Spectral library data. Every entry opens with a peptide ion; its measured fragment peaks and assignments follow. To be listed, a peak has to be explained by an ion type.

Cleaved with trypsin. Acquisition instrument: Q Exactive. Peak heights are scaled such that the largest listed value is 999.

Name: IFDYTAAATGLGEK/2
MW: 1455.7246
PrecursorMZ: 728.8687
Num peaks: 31
102.055 67 Imm-E
120.081 999 Imm-F
129.102 301 y1-H2O
130.086 108 y1-NH3
136.075 623 Imm-Y
147.112 262 y1
155.081 35 int TA-H2O
159.076 316 int TG
173.091 92 int TA
187.071 281 int GE
230.114 69 int ATG
233.164 621 a2
235.107 41 int FD-CO
237.123 261 int YT-CO
247.107 67 int YT-H2O
258.145 69 y2-H2O
261.159 193 b2
263.102 150 int FD
265.117 59 int YT
333.175 334 y3
357.176 46 int GLGE
376.186 273 b3
446.261 63 y4
503.282 336 y5
604.329 306 y6
675.364 259 y7
746.405 302 y8
817.434 328 y9
918.481 258 y10
1081.540 61 y11
1196.563 90 y12
Assignment confidence: firm

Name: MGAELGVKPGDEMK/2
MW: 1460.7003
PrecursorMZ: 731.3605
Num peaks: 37
102.055 18 Imm-E
104.054 117 Imm-M
129.066 57 int GA
129.102 205 y1-H2O
130.087 102 y1-NH3
147.113 157 y1
189.070 190 b2
201.088 58 int AE
215.140 16 int EL-CO
225.124 20 int EL-H2O
243.135 32 int EL
258.109 109 int GAE
260.107 264 b3
270.109 35 int PGD
278.153 91 y2
361.155 58 a4
371.193 47 int GAEL
389.150 129 b4
389.187 55 y3-H2O
398.205 17 int KPGD
399.152 119 int PGDE
407.197 41 y3
530.194 52 int PGDEM
559.254 20 b6
579.247 24 y5
601.808 17 y11^2
658.284 136 y6-H2O
676.298 999 y6
786.385 61 y7-H2O
804.394 327 y7
903.461 91 y8
942.472 30 y9-H2O
960.484 599 y9
1073.568 298 y10
1184.569 68 b12
1273.646 50 y12
1330.677 140 y13
Assignment confidence: firm

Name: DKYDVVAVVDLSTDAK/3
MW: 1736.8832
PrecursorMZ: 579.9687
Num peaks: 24
129.103 334 y1-H2O
130.087 80 y1-NH3
136.076 320 Imm-Y
143.119 124 int VA-CO
147.113 155 y1
171.114 95 int VA
201.124 242 y2-NH3
215.103 112 int DV
218.150 286 y2
226.119 89 b2-H2O
304.115 95 int STD
314.172 99 int DVV
333.178 94 y3
378.167 81 int YDV
434.226 221 y4
521.258 404 y5
522.221 119 b4
621.289 450 b5
634.342 353 y6
720.359 455 b6
749.369 999 y7
791.396 684 b7
848.437 543 y8
890.465 238 b8
Assignment confidence: firm

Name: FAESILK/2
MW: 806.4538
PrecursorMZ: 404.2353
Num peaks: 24
102.056 15 Imm-E
120.081 999 Imm-F
129.103 57 y1-H2O
130.087 61 y1-NH3
147.113 87 y1
173.129 32 int SI-CO
191.118 101 a2
199.072 18 int ES-H2O
201.088 51 int AE
201.124 22 int SI
217.083 22 int ES
219.113 39 b2
242.187 27 y2-H2O
260.197 99 y2
270.109 53 int AES-H2O
288.120 55 int AES
312.156 55 int ESI-H2O
330.168 20 int ESI
373.284 24 y3
401.206 18 int AESI
460.311 38 y4
571.346 18 y5-H2O
589.360 42 y5
660.395 61 y6
Assignment confidence: firm

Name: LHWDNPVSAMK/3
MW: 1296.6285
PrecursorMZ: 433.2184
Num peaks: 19
104.053 486 Imm-M
110.072 278 Imm-H
129.102 644 y1-H2O
130.086 288 y1-NH3
147.113 592 y1
223.156 94 a2
251.150 545 b2
260.143 61 y2-H2O
278.154 375 y2
349.191 120 y3
416.158 68 int WDN
436.223 999 y4
535.293 133 y5
552.258 250 b4
553.216 91 int HWDN
632.344 206 y6
638.305 186 a5
649.273 156 b5-NH3
666.299 964 b5
Assignment confidence: firm